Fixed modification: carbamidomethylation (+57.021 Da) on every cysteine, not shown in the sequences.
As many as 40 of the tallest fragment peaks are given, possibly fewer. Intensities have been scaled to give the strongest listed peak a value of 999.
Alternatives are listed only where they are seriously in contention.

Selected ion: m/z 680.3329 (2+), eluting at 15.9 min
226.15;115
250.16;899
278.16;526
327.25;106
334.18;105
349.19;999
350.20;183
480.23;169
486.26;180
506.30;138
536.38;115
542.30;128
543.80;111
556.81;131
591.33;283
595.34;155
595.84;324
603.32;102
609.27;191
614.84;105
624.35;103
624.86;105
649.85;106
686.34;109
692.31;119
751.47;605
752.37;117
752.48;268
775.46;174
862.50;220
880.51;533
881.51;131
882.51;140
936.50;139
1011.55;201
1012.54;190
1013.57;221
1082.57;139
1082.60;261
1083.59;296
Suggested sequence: NYAMESQYILK
Match confidence: confident
Next best: none close
Mods: none
Molecular formula: C61H94N14O19S
Calculated mass: 1358.6540 Da
Explained intensity: 60%
Cleavages seen: 5 of 10
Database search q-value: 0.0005
Source protein: TATA-binding protein-associated factor MOT1 (MOT1, P32333)
Position in protein: 653-663
Organism: Saccharomyces cerevisiae
Neutral mass: 1358.651 Da
Order taken from the database: N1-Y2, S6-Q7, Y8-K11
Peak labels: a2 250.16, b2 278.16, b3 349.19, b3 iso1 350.20, b4 480.23, y8²⁺ 506.30, y4 536.38, b5-H2O 591.33, b5 609.27, y6 751.47, y6 iso1 752.37, y7-H2O 862.50, y7 880.51, y7 iso1 881.51, y8 1011.55, y9 1082.60

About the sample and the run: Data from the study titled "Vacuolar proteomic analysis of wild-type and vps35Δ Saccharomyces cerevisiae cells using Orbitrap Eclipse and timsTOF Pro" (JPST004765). The sample was obtained from Saccharomyces cerevisiae. The sample: strain: BY4741; material: isolated vacuoles; genotype: vps35 deletion; time: stationary phase. The protease used was trypsin. Fragments were measured at unit resolution, so match them within 0.5 m/z.